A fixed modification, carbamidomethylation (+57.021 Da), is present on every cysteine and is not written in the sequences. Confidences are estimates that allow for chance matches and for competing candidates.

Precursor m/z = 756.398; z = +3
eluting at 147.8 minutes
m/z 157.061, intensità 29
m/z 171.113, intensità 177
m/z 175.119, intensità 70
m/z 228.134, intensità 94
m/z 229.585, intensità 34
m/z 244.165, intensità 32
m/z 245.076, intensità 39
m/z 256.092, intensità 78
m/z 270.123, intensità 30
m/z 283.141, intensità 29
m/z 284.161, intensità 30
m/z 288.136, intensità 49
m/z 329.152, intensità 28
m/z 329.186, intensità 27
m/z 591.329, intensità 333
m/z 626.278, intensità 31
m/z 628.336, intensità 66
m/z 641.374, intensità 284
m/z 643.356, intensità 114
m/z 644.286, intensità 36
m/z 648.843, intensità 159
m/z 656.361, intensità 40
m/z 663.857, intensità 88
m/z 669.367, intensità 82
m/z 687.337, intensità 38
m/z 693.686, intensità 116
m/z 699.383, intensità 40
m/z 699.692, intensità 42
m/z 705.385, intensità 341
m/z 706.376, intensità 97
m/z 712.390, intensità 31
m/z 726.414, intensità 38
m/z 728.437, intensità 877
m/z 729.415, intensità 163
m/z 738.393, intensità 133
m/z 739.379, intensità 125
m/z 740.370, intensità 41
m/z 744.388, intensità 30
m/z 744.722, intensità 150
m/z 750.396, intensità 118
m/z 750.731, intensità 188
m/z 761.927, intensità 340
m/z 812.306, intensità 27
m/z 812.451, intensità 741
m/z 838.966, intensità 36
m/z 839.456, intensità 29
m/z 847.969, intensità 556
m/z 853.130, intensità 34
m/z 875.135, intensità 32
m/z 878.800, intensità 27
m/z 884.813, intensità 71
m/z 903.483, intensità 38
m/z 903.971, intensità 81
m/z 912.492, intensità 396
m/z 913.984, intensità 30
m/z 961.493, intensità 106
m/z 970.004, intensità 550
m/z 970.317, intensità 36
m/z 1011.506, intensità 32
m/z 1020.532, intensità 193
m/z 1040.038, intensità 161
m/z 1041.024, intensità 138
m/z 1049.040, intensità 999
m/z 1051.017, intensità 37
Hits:
#1 GIGTDEATIIDIVTHRSNAQR (confidence 0.99)
PTMs: none | Calculated mass: 2266.1666 Da | Bond coverage: 11 of 20 | Neutral mass: 2266.172 Da | Stretches of unproven order: G1-I2, I12-Q20
Ions assigned:
171.113  b2
175.119  y1
228.134  b3
245.076  int(DE)
329.186  b4
591.329  y10^2
626.278  b7-H2O
644.286  b7
648.843  y11^2
699.692  y19^3
705.385  y12^2
750.396  p-H2O^3
750.731  p-H2O^3+i
761.927  y13^2
812.451  y14^2
838.966  y15-H2O^2
839.456  y15-NH3^2
847.969  y15^2
903.483  y16-H2O^2
903.971  y16-NH3^2
912.492  y16^2
961.493  y17-NH3^2
970.004  y17^2
1020.532  y18^2
1040.038  y19-H2O^2
1049.040  y19^2

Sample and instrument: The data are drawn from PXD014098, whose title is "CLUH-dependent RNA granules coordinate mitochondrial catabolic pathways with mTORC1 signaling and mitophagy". Sample from Mus musculus. The sample: material: primary hepatocytes; genotype: liver-specific Cluh knockout. Proteolysis: trypsin. Acquisition details: instrument Q Exactive, fragmentation HCD.